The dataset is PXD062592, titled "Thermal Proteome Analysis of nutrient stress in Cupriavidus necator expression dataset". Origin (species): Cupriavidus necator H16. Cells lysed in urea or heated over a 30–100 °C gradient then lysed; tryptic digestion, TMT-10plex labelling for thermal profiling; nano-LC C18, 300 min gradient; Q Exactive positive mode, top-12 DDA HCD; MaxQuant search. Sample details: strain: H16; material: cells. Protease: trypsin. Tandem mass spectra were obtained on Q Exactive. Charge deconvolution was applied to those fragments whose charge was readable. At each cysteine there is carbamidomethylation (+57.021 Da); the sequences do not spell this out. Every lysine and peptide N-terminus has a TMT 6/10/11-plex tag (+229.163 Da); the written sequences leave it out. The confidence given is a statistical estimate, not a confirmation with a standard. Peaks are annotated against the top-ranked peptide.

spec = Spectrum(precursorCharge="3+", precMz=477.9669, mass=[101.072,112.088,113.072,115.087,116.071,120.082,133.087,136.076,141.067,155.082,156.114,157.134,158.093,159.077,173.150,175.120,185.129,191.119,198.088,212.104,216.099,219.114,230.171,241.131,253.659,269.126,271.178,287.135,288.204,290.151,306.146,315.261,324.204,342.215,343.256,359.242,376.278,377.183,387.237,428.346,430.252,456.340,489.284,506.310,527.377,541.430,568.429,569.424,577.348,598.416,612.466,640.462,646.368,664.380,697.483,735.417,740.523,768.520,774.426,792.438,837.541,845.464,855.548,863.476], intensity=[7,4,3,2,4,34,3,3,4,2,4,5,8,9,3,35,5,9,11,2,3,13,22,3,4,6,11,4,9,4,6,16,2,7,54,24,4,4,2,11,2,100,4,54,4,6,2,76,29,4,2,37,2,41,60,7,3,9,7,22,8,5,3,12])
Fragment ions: 175.120: y1, 288.204: y2, 359.242: y3, 506.310: y4, 253.659: y4²⁺, 577.348: y5, 664.380: y6, 735.417: y7, 792.438: y8, 863.476: y9, 343.256: b1, 456.340: b2, 569.424: b3, 640.462: b4, 697.483: b5, 768.520: b6, 855.548: b7, 158.093: y1-NH3, 271.178: y2-NH3, 342.215: y3-NH3, 489.284: y4-NH3, 646.368: y6-H2O, 774.426: y8-H2O, 845.464: y9-H2O, 837.541: b7-H2O, 315.261: a1, 428.346: a2, 541.430: a3, 612.466: a4, 740.523: a6, 141.067: internal AS-H2O, 157.134: internal IA-CO, 159.077: internal AS, 185.129: internal IA, 191.119: internal AF-CO, 198.088: internal GAS-H2O, 216.099: internal GAS, 219.114: internal AF, 287.135: internal AGAS, 290.151: internal AFA, 306.146: internal SAF, 377.183: internal ASAF, 112.088: imm(R-NH3), 120.082: imm(F), 230.171: tag ion
Matches:
#1 LIIAGASAFALR, 99%
Modified residues: only the fixed ones; Precursor mass error: -1.6 ppm; Intensity explained: 93%; From protein: Serine hydroxymethyltransferase (glyA, Q0K7W0); Species: Cupriavidus necator